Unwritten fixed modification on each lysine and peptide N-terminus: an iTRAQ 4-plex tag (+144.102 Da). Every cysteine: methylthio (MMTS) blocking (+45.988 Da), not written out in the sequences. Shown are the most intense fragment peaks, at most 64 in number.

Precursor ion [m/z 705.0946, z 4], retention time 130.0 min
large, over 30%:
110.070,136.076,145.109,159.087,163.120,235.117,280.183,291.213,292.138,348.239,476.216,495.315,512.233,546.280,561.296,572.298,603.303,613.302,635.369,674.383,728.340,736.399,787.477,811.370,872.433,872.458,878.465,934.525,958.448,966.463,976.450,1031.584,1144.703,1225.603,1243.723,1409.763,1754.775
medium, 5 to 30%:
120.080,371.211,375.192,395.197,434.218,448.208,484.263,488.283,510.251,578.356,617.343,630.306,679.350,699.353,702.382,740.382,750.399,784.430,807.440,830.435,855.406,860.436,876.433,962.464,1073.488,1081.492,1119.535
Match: DTDAGKSFDPDSDDYLILLSEGR - high
Modified residues: only the fixed ones | Chemical formula: C116[13C]6H189N29[15N]2O45 | Error: -3.6 ppm | From protein: Adenosylhomocysteinase (ahcY, A0A2W1K676) | Protein positions: 349-371 | Organism: Acidithiobacillus ferrooxidans
Peak labels: imm Y at 136.076; b9++ at 613.302; y5 at 561.296; y6 at 674.383; b3 at 476.216; y7 at 787.477; b14 at 1754.775; b9 at 1225.603; intact tag at 145.109; b13-H2O++ at 811.370; imm F at 120.080; y4 at 448.208; y17-H2O++ at 962.464

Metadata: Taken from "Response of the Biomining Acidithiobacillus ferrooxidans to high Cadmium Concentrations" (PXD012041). The sample derives from Acidithiobacillus ferrooxidans ATCC 53993. Conditions of this sample: strain: ATCC 53993; material: cells; itraq mix: control (114), adapted to 100 mM CdSO4 (115), 60 min shock in 75 mM CdSO4 (116). Digest: trypsin. Instrument for these spectra: TripleTOF 5600.